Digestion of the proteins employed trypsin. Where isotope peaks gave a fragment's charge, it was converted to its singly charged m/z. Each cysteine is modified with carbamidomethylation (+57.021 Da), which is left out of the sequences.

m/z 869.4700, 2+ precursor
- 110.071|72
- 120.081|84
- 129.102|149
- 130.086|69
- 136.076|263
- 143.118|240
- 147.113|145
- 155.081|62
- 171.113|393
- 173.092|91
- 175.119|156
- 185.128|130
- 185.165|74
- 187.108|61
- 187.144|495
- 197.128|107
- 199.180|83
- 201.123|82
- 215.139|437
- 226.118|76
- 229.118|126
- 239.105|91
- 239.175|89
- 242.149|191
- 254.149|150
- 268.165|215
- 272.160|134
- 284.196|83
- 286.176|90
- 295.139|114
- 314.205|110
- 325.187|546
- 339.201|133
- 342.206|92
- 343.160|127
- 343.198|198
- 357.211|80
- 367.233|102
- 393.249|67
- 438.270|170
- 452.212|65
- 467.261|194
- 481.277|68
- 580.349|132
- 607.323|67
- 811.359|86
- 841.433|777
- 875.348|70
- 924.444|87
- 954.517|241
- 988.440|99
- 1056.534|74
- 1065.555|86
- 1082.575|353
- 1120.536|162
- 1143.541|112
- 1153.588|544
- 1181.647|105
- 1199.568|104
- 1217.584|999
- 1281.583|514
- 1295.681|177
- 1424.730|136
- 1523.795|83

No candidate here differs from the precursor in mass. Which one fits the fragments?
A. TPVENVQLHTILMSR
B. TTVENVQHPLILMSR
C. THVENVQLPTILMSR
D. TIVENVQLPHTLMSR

TIVENVQLPHTLMSR (D). Counting the matched b and y ions gives 1 for A, 1 for B, 1 for C and 11 for D.

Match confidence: very strong
Fragment matches: 175.119 -> y1; 607.323 -> y5; 841.433 -> y7; 954.517 -> y8; 1082.575 -> y9; 1181.647 -> y10; 1295.681 -> y11; 1424.730 -> y12; 1523.795 -> y13; 215.139 -> b2; 314.205 -> b3; 1065.555 -> y9-NH3; 197.128 -> b2-H2O; 187.144 -> a2; 339.201 -> internal-QLP; 343.160 -> internal-VEN; 438.270 -> internal-VQLP; 110.071 -> Imm-H